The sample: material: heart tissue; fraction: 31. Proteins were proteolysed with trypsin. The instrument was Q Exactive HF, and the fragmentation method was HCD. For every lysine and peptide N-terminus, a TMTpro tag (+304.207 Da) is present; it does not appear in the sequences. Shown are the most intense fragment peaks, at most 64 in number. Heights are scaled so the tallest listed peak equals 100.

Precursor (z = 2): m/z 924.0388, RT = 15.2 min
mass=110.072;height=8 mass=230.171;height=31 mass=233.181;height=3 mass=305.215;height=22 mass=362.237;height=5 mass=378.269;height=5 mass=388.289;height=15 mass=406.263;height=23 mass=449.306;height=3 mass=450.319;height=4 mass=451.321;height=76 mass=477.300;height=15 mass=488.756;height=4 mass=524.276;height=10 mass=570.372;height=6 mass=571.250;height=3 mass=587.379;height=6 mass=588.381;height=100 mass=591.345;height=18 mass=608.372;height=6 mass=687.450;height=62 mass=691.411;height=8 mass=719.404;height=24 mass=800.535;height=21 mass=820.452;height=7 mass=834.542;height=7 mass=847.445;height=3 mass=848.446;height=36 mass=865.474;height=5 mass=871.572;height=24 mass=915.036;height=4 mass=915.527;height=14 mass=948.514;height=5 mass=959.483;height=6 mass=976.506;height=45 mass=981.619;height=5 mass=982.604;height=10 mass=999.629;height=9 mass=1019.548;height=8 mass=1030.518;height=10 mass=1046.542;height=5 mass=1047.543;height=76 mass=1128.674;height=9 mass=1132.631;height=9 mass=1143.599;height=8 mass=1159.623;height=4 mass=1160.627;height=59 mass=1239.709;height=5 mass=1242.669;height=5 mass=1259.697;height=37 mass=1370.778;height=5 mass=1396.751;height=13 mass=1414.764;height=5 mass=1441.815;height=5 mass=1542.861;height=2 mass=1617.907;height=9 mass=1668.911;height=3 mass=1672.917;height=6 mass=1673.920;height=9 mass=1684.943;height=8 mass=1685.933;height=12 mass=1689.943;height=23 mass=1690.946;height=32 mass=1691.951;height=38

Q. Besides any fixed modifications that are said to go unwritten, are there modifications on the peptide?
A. None to report.

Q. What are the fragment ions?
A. 451.32 [y1], 588.38 [y2], 687.45 [y3], 800.54 [y4], 871.57 [y5], 999.63 [y6], 1128.67 [y7], 1370.78 [y9], 1441.82 [y10], 406.26 [b1], 477.30 [b2], 591.35 [b3], 719.40 [b4], 848.45 [b5], 976.51 [b6], 1047.54 [b7], 1160.63 [b8], 1259.70 [b9], 1396.75 [b10], 570.37 [y2-H2O], 982.60 [y6-NH3], 1239.71 [y8-NH3], 959.48 [b6-NH3], 1030.52 [b7-NH3], 1143.60 [b8-NH3], 1242.67 [b9-NH3], 378.27 [a1], 449.31 [a2], 691.41 [a4], 820.45 [a5], 948.51 [a6], 1019.55 [a7], 1132.63 [a8], 915.04 [prec-H2O++], 915.53 [prec-NH3++], 110.07 [H immonium], 305.22 [whole tag]

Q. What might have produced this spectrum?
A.
1) TANQEQAIVHK | near certain, 99%

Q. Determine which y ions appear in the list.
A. y1, y2, y3, y4, y5, y6, y7, y9 and y10.